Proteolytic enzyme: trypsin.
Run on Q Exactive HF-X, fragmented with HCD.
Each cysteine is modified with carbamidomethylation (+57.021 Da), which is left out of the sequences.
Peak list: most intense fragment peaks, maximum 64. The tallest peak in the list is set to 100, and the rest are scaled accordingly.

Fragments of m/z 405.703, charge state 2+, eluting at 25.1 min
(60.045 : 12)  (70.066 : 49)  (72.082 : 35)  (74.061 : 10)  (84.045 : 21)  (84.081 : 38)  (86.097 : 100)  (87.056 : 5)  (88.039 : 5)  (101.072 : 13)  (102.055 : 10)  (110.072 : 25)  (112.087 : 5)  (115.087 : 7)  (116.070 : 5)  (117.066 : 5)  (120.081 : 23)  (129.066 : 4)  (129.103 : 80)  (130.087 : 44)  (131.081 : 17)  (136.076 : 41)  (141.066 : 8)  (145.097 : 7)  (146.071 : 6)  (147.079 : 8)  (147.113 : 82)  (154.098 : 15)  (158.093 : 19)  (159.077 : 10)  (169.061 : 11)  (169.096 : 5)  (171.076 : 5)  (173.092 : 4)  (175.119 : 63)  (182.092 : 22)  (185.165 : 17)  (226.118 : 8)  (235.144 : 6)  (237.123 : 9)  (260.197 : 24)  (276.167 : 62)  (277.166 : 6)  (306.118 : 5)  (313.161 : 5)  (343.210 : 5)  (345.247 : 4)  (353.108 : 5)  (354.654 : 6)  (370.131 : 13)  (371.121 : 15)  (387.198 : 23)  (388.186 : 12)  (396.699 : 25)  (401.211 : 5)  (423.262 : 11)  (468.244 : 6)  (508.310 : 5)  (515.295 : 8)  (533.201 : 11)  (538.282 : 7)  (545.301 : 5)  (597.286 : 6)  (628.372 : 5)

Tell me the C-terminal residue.
It is lysine (K).

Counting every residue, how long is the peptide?
7 amino acid residues.

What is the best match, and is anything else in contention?
QGSDYLK
Est. probability: 0.99

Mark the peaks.
60.045 -> imm(S); 84.045 -> imm(Q-NH3); 84.081 -> imm(K-NH3); 86.097 -> imm(L/I); 88.039 -> imm(D); 101.072 -> a1; 129.103 -> y1-H2O; 130.087 -> y1-NH3; 136.076 -> imm(Y); 147.113 -> y1; 158.093 -> a2; 169.061 -> b2-NH3; 260.197 -> y2; 313.161 -> y5++; 370.131 -> b4-H2O; 371.121 -> b4-NH3; 396.699 -> parent-H2O++; 423.262 -> y3; 533.201 -> b5-H2O; 538.282 -> y4

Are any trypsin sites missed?
No site was missed.

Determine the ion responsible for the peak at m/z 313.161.
The signal at m/z 313.161 is annotated y5++: the last 5 residues (SDYLK), charge 2+.